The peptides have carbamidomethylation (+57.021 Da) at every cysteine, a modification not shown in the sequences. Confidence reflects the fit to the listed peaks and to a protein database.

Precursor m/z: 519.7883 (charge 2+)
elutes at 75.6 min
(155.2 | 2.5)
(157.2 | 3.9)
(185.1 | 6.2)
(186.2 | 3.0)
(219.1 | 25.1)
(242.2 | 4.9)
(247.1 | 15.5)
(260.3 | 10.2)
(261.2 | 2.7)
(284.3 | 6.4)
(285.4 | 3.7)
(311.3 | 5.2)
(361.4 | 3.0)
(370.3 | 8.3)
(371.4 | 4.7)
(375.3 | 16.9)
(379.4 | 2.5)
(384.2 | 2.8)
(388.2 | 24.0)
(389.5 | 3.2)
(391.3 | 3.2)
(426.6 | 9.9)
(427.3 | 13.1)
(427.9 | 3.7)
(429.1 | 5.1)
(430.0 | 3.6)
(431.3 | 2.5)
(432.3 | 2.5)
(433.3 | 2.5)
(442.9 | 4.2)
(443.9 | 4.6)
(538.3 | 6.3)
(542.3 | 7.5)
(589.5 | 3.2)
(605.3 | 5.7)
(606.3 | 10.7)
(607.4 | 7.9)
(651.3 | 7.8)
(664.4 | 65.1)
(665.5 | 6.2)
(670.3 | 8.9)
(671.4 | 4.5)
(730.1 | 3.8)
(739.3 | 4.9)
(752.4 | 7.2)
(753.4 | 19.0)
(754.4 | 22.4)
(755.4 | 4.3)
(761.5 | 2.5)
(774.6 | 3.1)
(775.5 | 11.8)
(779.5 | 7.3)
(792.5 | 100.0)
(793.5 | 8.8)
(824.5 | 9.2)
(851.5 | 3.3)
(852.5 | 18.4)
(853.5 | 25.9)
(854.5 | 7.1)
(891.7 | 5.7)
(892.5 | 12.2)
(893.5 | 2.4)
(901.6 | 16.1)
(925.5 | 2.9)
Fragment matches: 260.3 = y2 +IK | 388.2 = y3 +Q | 664.4 = y5 +YL | 792.5 = y6 +Q | 891.7 = y7 +V | 247.1 = b2 +M[Oxidation]V | 375.3 = b3 +Q | 538.3 = b4 +Y | 651.3 = b5 +L | 779.5 = b6 +Q | 892.5 = b7 +I | 242.2 = y2-H2O | 370.3 = y3-H2O | 775.5 = y6-NH3 | 219.1 = a2 | 665.5 = y5 isotope | 793.5 = y6 isotope | 893.5 = b7 isotope
Candidate: M[Oxidation]VQYLQIK
Match confidence: 99%
Chemical formula: C47H79N11O13S
Theoretical neutral mass: 1037.5580 Da
Intensity explained: 53%
Order taken from the database: none

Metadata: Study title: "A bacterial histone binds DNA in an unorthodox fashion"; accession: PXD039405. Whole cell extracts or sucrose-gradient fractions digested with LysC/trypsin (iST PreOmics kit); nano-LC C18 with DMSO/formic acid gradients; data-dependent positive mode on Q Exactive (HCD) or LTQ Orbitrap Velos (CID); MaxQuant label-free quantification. Conditions of this sample: organism: Bdellovibrio bacteriovorus; material: cells; extract: sucrose gradient top fraction (soluble cytosolic proteins); method: LTQ Orbitrap Velos, CID, 120 min stepped gradient. The digesting enzyme was trypsin. Fragmentation | CID. Fragment masses are of low resolution, good to about 0.5 m/z.